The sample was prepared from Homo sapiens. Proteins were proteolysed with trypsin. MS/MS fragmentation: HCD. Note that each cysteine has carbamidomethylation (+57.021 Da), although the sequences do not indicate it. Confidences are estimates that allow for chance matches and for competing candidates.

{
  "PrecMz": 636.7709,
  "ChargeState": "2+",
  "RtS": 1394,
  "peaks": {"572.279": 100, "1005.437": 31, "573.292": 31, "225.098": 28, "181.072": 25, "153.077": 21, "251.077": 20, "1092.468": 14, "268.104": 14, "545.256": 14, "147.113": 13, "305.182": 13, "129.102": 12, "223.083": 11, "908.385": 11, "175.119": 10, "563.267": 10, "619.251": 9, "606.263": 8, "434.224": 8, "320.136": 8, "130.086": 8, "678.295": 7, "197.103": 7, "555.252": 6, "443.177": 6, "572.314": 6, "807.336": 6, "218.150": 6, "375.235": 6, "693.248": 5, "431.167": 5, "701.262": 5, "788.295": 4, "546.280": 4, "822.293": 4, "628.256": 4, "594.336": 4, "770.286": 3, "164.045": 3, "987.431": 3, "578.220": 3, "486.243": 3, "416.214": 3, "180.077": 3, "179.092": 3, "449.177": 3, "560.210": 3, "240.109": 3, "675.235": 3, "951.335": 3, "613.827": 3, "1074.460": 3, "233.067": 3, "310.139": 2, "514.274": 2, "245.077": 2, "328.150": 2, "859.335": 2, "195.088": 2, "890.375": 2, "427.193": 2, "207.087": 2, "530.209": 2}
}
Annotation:
129.102	y1-H2O
130.086	y1-NH3
147.113	y1
153.077	a1
181.072	b1
218.150	y2
240.109	a2
268.104	b2
305.182	y3
310.139	PTE-H2O internal
328.150	PTE internal
416.214	y4-H2O
434.224	y4
443.177	PTED internal
545.256	y5-H2O
563.267	y5
628.256	parent-NH3^2
678.295	y6
701.262	PTEDEE internal
807.336	y7
890.375	y8-H2O
908.385	y8
987.431	y9-H2O
1005.437	y9
1074.460	y10-H2O
1092.468	y10
Likeliest peptide: (carb)-HSPTEDEESAK [99%]
PTMs: carbamylation on the N-terminus
Chemical formula: C50H77N15O24
Calculated mass: 1271.5266 Da
Intensity explained: 43%
Cleavages seen: 10 of 10
Species: Homo sapiens
Observed mass: 1271.527 Da